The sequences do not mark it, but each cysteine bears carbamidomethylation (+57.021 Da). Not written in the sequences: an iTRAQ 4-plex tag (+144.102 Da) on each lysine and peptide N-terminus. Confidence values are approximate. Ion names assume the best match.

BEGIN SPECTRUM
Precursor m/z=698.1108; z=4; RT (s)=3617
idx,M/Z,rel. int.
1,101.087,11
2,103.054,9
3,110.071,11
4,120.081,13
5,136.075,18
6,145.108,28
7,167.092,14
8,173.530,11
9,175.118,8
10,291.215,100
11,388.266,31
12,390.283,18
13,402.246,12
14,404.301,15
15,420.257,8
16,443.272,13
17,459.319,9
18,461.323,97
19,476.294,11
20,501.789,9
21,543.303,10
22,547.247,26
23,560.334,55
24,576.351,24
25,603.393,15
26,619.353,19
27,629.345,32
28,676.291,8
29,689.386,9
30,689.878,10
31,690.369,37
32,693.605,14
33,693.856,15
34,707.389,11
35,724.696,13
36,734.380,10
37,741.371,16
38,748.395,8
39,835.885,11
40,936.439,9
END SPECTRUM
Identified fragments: y1+ (291.215), y2+ (420.257), y4+ (619.353), y5+ (734.380), y7++ (560.334), y12+++ (629.345), y15+++ (748.395), b4+ (547.247), b5+ (676.291), b12++ (835.885), y2-H2O+ (402.246), precursor-H2O++++ (693.605), precursor-NH3++++ (693.856), imm(Y) (136.075), tag ion (145.108)
Likeliest peptide: GTEDELDKYSEDLKDAQEK [90%]
Modified residues: only the fixed ones
Chemical formula: C108[13C]12H193N27[15N]4O44
Error: +1.4 ppm
Matched intensity: 45%
Cleavages seen: 8 of 18
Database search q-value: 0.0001
Protein match: Isoform 2 of Tropomyosin alpha-4 chain (TPM4, P67936-2)
Location: 52-70
Observed mass: 2788.414 Da
Order not shown by the fragments: G1-D4, L6-D7, K8-D12, L13-K14, A16-Q17

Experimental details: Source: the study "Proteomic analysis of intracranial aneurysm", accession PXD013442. The sample originates from Homo sapiens. Sample conditions: material: brain vessel tissue; groups in itraq mix: control and three intracranial aneurysm subgroups (pooled). The peptides come from proteins digested with trypsin. Recorded with HCD fragmentation (instrument: LTQ Orbitrap).